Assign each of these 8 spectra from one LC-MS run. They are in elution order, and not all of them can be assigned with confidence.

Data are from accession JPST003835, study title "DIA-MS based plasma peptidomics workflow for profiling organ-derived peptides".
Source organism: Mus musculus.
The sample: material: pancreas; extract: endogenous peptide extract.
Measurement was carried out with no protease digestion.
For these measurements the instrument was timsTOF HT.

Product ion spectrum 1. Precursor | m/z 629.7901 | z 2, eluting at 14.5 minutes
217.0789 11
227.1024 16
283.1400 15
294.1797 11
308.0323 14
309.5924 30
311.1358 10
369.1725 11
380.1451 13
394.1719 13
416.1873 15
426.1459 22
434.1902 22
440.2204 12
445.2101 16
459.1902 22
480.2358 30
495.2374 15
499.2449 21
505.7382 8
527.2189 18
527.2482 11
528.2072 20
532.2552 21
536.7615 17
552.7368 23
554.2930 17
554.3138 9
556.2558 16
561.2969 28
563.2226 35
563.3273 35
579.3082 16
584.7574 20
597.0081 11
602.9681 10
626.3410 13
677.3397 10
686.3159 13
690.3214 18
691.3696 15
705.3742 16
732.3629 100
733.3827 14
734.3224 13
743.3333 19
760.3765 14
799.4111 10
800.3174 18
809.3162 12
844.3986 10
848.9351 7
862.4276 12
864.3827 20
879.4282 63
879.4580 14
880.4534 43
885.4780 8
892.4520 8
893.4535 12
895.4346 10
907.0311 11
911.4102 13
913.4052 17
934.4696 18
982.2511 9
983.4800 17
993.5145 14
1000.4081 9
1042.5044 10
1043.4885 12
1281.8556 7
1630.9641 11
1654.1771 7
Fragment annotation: 561.30: y5; 732.36: y7 +GN; 879.43: y8 +F; 440.22: y8++; 1042.50: y9 +Y; 217.08: b2 +SE; 380.15: b3 +Y; 527.22: b4 +F; 911.41: b8; 505.74: b9++ +V; 556.26: b10++ +T
Ranked matches: {"SEYFGNGRVTE": "95%"}
Mods: none; Calculated monoisotopic mass: 1257.5626 Da

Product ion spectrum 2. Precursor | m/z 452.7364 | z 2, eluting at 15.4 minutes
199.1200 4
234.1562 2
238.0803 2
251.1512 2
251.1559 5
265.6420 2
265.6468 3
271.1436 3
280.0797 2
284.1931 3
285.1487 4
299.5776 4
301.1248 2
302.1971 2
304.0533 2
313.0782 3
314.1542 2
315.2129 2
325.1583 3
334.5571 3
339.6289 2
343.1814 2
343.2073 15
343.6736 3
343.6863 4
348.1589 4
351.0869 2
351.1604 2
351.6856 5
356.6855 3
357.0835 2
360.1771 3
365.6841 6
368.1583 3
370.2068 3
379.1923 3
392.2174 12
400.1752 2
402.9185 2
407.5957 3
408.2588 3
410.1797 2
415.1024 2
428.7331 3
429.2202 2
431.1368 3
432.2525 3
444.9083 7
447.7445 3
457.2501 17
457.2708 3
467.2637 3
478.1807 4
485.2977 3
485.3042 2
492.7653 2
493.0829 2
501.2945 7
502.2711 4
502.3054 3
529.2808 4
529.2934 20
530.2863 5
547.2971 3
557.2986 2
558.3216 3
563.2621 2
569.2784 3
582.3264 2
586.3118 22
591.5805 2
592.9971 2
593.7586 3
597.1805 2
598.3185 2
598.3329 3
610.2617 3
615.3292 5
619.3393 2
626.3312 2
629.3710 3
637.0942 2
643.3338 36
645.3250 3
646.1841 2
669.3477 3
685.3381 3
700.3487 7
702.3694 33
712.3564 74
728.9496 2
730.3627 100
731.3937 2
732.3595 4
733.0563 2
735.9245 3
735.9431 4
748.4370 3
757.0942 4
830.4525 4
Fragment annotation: 343.21: b3 +RSV; 529.29: b4 +W; 586.31: b5 +G; 643.33: b6 +G; 730.36: b7 +S; 365.68: b7++; 569.28: b5-NH3; 285.15: b5-NH3++; 712.36: b7-H2O; 356.69: b7-H2O++; 315.21: a3; 501.29: a4; 702.37: a7
Ranked matches: {"RSVWGGSVG": "70%", "something else": "30%"}

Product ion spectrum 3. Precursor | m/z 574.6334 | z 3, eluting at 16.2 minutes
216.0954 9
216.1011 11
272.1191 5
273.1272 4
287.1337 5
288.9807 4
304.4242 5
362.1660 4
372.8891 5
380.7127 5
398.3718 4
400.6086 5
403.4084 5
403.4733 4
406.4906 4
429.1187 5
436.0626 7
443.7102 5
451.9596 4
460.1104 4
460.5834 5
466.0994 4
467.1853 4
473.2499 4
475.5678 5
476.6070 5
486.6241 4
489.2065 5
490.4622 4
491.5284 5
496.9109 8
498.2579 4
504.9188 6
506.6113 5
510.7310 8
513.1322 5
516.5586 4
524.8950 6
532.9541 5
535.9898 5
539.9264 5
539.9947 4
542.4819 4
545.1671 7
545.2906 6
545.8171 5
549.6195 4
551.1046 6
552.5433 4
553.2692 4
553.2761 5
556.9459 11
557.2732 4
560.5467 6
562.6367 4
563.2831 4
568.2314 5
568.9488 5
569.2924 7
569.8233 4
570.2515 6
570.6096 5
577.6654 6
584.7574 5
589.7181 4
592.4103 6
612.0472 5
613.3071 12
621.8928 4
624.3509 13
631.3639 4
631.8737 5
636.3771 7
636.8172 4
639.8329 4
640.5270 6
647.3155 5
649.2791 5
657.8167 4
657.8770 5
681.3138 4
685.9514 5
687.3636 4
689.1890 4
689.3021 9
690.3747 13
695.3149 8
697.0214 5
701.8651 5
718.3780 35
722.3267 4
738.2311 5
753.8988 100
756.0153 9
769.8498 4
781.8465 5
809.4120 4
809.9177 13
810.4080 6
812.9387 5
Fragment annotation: none made
Ranked matches: not identified

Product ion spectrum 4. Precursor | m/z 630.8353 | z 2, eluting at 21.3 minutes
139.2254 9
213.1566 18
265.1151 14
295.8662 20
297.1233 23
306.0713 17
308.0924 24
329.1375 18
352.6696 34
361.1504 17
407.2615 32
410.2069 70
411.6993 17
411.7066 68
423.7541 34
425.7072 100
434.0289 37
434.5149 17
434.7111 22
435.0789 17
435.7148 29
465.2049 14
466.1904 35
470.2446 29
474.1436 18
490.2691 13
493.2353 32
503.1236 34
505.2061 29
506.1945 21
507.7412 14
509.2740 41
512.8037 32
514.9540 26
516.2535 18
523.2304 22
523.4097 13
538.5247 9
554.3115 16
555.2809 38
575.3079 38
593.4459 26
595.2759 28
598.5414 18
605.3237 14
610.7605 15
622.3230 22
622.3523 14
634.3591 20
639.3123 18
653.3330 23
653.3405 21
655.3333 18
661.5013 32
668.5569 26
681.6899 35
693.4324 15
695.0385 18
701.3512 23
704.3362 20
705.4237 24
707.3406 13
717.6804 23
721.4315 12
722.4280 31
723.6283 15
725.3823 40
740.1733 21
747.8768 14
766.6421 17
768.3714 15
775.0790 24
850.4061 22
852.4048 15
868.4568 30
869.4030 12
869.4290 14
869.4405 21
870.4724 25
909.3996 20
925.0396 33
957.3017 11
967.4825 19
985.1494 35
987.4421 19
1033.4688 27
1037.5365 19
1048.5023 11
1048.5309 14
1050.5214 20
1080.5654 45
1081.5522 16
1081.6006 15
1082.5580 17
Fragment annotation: 639.31: y6; 1048.50: y10; 213.16: b2 +VL; 407.26: b4 +PP; 622.35: b6 +TN; 721.43: b7 +V; 1080.57: b11; 465.20: y4-H2O; 466.19: y4-NH3; 605.32: b6-NH3; 622.32: parent-NH3++
Ranked matches: {"VLPPTNVGSNTY-(-0.98)": "40%", "something else": "60%"}

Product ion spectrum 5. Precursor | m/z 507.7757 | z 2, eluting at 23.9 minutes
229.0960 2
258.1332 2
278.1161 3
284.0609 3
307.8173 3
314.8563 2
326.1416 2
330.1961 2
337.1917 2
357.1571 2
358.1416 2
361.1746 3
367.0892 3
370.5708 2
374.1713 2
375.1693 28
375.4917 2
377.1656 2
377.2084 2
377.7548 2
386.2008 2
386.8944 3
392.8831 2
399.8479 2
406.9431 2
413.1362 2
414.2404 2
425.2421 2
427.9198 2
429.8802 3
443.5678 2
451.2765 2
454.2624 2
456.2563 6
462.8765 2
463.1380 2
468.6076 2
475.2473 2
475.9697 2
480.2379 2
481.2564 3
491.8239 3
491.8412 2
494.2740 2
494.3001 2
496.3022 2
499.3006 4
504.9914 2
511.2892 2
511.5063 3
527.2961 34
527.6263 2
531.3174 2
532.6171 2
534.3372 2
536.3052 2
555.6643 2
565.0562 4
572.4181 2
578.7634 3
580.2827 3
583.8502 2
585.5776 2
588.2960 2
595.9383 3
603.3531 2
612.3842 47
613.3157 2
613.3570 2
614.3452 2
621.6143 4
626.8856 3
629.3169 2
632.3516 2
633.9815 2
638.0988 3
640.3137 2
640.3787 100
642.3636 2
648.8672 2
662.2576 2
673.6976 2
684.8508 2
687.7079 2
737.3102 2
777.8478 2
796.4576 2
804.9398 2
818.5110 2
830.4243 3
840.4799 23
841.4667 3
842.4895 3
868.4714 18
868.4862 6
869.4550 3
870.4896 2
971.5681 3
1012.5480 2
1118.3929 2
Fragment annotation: 278.12: y2 +MQ; 375.17: y3 +P; 456.26: b4; 527.30: b5 +A; 640.38: b6 +I; 868.47: b8 +PM; 357.16: y3-H2O; 358.14: y3-NH3; 499.30: a5; 612.38: a6; 840.48: a8
Ranked matches: {"RADIAIPMQ": "90%"}
Mods: none; Calculated monoisotopic mass: 1013.5328 Da

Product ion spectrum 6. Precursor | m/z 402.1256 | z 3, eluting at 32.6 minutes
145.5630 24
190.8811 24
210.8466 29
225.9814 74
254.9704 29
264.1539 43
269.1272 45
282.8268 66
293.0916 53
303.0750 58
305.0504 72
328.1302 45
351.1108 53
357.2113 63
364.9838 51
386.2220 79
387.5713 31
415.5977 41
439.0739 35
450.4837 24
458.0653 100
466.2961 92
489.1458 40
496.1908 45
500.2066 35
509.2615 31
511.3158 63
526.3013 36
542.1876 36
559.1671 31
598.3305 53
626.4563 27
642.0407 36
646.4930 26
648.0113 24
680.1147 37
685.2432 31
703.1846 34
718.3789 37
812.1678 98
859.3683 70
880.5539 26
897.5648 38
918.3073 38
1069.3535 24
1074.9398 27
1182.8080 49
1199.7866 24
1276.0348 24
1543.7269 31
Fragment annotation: none made
Ranked matches: unknown

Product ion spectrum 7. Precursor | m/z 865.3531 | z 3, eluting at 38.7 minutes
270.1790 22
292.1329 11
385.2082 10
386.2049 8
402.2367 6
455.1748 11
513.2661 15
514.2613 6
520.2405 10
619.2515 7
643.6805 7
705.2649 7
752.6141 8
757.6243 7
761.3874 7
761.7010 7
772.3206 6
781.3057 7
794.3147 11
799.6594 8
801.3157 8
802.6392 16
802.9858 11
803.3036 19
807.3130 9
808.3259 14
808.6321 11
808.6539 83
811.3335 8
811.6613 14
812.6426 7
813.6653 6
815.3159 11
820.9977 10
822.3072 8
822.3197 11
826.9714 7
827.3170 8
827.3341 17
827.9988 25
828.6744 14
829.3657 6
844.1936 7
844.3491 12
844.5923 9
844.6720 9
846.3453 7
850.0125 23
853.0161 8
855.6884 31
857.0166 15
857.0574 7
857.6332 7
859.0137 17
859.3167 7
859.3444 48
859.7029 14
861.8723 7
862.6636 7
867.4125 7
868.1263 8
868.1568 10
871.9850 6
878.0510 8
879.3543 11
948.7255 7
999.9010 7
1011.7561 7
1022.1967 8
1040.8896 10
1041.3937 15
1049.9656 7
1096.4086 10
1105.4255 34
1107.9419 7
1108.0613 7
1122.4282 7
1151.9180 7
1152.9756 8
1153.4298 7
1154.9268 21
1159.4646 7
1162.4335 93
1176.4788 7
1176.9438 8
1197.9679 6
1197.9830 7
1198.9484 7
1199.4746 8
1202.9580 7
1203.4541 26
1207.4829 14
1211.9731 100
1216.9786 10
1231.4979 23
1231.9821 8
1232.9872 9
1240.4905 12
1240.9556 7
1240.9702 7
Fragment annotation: none made
Ranked matches: no confident match

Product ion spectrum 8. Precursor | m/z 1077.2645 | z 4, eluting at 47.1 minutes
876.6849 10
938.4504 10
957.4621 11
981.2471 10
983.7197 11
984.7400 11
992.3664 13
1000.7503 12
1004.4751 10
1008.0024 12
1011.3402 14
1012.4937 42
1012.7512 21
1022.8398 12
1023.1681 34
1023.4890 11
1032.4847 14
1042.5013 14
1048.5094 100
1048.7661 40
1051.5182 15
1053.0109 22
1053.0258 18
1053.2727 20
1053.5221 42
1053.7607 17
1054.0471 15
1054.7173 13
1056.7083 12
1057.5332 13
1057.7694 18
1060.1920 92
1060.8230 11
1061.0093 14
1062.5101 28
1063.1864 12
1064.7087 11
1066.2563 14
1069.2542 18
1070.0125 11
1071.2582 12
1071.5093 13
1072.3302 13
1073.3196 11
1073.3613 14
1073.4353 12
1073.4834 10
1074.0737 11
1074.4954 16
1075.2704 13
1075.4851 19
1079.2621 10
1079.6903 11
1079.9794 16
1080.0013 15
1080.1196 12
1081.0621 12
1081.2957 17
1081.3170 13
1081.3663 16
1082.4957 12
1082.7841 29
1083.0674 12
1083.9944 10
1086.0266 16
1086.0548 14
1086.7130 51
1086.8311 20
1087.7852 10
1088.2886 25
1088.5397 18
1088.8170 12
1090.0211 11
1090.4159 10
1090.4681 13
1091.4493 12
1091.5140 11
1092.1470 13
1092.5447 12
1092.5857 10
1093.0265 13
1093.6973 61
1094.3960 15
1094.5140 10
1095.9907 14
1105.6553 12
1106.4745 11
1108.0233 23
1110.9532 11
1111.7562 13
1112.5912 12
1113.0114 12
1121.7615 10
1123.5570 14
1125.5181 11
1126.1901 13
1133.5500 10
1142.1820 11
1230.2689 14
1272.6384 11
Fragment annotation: none made
Ranked matches: no confident match